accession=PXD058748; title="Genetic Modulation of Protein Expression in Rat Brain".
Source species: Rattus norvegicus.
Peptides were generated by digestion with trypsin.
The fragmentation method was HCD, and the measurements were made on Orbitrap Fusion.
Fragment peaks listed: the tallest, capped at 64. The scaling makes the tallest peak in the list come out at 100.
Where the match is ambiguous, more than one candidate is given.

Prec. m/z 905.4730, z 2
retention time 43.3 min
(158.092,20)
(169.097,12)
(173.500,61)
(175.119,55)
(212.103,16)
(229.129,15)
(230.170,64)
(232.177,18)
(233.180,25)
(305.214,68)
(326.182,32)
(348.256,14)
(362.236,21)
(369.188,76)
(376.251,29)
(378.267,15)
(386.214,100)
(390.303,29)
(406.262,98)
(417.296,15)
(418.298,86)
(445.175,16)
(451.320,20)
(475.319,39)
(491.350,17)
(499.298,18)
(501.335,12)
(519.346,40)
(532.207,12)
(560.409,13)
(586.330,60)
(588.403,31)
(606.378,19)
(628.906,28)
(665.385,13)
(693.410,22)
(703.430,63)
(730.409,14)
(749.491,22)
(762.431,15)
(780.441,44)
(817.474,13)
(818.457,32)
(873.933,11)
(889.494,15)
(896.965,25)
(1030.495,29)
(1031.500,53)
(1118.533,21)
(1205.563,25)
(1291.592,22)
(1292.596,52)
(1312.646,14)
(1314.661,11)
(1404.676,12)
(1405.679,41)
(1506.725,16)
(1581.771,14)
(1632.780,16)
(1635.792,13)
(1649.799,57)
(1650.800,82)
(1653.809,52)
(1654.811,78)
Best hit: [TMTpro]-TISSSPSMESLPGGR (99%)
Modified residues: a TMTpro tag on the N-terminus | Chemical formula: C69[13C]7H129N19[15N]2O27S | Mass error: +2.8 ppm | Explained intensity: 38% | Bonds covered: 9 of 14 | Measured neutral mass: 1808.931 Da | Order not shown by the fragments: P6-E9, P12-G14
Peak labels:
- 158.092: y_1-NH3
- 175.119: y_1
- 212.103: internal PGG
- 305.214: intact tag
- 369.188: y_4-NH3
- 378.267: a_1
- 386.214: y_4
- 406.262: b_1
- 445.175: internal PSME
- 491.350: a_2
- 499.298: y_5
- 501.335: b_2-H2O
- 519.346: b_2
- 532.207: internal PSMES
- 586.330: y_6
- 606.378: b_3
- 693.410: b_4
- 762.431: b_5-H2O
- 780.441: b_5
- 1030.495: y_10
- 1291.592: y_13
- 1404.676: y_14